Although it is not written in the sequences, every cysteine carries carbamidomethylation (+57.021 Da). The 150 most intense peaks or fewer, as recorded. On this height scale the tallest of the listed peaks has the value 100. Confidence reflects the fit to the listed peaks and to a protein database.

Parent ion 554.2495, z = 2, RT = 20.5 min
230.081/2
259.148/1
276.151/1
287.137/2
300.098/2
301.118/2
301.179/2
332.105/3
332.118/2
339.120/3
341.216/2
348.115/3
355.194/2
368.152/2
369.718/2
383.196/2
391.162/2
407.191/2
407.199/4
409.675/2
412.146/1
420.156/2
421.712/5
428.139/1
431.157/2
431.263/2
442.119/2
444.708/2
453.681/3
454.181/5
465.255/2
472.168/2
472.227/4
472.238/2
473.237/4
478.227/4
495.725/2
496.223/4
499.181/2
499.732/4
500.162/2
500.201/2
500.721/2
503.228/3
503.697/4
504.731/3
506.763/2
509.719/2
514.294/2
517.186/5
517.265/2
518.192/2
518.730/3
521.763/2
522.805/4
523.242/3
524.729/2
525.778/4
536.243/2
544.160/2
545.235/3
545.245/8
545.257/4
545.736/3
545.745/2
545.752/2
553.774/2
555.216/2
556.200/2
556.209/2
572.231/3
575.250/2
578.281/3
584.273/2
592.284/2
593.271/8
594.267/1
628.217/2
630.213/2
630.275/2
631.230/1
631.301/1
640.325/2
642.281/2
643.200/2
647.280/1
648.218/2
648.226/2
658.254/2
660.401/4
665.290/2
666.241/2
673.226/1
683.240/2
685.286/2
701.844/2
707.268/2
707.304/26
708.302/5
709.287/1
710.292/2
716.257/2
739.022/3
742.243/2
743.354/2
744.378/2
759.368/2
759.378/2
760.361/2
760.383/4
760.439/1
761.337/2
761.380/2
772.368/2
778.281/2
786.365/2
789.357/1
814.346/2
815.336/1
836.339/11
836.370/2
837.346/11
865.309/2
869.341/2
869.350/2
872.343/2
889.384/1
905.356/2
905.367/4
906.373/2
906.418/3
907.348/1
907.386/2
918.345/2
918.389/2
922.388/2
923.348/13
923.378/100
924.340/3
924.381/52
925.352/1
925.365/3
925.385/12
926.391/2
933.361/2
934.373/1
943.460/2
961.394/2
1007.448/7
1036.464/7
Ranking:
* ALSEDNAMEK 99%
Modifications: none
Formula: C44H74N12O19S
Precursor error: -6.3 ppm
Share of listed intensity explained: 48%
Backbone bonds with an ion: 9 of 9
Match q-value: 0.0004
Protein: 50S ribosomal protein L18Ae (NEF87_001166, A0ABY6HQP1)
Residues: 30-39
Precursor neutral mass: 1106.484 Da
Peak labels: y8 = 923.378, y8 isotope = 924.381, y6 = 707.304, y8 2nd isotope = 925.385, y7 = 836.339, y7 isotope = 837.346, precursor-H2O^2+ = 545.245, y9 = 1036.464, y6 isotope = 708.302, y4 = 478.227, y8-H2O = 905.367, y3 = 407.199, y9^2+ = 518.730, y8-NH3^2+ = 453.681, y5 = 592.284, y8-H2O isotope = 906.373, b9 = 961.394, b4-H2O = 383.196, y7-H2O^2+ = 409.675, y9-H2O^2+ = 509.719, y5-NH3 = 575.250, b6 = 630.275, precursor-H2O^2+ isotope = 545.745, y8 3rd isotope = 926.391, b8-H2O = 814.346, y2 = 276.151, b8-NH3 = 815.336

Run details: The sample was prepared from Candidatus Lokiarchaeum ossiferum. Mild formaldehyde crosslinking, detergent lysis, anti-Lokiactin or IgG magnetic-bead IP; on-bead LysC/trypsin digestion, C18 StageTips; nanoLC (Aurora C18, 60 min gradient) on timsTOF HT in DDA-PASEF mode; FragPipe label-free quantification. The sample: material: formaldehyde-crosslinked cell lysate; treatment: anti-Lokiactin antibody pull-down; extract: immunoprecipitation, on-bead digest. Peptides were produced with trypsin as the protease. Instrument used: timsTOF HT.